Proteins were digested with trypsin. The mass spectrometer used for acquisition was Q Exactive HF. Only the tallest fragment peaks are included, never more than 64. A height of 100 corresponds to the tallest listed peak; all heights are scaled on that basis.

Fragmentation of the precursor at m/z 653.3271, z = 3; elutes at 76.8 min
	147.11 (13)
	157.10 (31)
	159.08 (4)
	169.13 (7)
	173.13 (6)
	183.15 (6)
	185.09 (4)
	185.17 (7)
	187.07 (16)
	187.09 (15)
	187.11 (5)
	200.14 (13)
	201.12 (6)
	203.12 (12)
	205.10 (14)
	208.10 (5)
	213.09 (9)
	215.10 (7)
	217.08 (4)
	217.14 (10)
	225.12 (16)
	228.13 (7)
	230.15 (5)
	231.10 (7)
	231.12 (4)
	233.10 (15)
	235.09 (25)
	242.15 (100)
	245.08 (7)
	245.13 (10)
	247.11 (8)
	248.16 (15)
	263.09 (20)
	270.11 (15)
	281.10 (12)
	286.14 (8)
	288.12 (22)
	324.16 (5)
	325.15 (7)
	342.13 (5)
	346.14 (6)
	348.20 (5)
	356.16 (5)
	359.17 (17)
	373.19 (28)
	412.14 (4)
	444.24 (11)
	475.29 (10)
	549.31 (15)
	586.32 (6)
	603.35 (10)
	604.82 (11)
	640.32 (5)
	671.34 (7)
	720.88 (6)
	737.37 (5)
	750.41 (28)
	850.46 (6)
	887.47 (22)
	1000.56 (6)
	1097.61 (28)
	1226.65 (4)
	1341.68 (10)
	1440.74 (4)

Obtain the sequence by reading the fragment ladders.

Since the precursor at m/z 653.3271 has charge 3+, its neutral mass is 1956.959 Da.

y series read C-terminus first; origin at water plus a proton (19.018):
y1 147.11: +128.09 = K
y2 248.16: +101.05 = T
y? 475.29: +227.13 = perhaps A + R, or L/I + N, or Q + V (order unknown)
y? 603.35: +128.06 = Q
y? 750.41: +147.06 = F
y? 887.47: +137.06 = H
y? 1000.56: +113.09 = L/I
y? 1097.61: +97.05 = P
y? 1226.65: +129.04 = E
y? 1341.68: +115.03 = D
y? 1440.74: +99.06 = V
Taking the last y ion from MH+ leaves 517.23 = an unassigned stretch

Here is the b series, read from the N-terminus and starting from a proton (1.007):
b? 157.10: +156.09 = perhaps R, or G + V (order unknown)
b? 286.14: +129.04 = E

Between the cleavages of b 286.14 and y 1440.74, by the precursor mass: 232.09 = perhaps M + T (order unknown)

Putting the steps together: {156.09}E{232.09}VDEPLHFQ{227.13}TK. This is not a full sequence. Leu and Ile weigh the same, so both are written L.

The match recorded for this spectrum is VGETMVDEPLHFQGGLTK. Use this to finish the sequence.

156.09: VG, 156.090 by calculation
232.09: TM, 232.088 by calculation
227.13: GGL, 227.127 by calculation
Peptide mass: 1956.962 Da (calculated).

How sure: very high, 99%
Identified fragments: {"y1": 147.11, "y2": 248.16, "y5": 475.29, "y6": 603.35, "y7": 750.41, "y8": 887.47, "y8²⁺": 444.24, "y9": 1000.56, "y10": 1097.61, "y10²⁺": 549.31, "y11": 1226.65, "y12": 1341.68, "y12²⁺": 671.34, "y13": 1440.74, "y13²⁺": 720.88, "b2": 157.10, "b3": 286.14, "y2-H2O": 230.15, "y4-NH3²⁺": 201.12, "y6-NH3": 586.32, "y11-H2O²⁺": 604.82, "GGL internal": 228.13, "GET-H2O internal": 270.11, "GET internal": 288.12, "DEP internal": 342.13, "MVD internal": 346.14, "PLH internal": 348.20}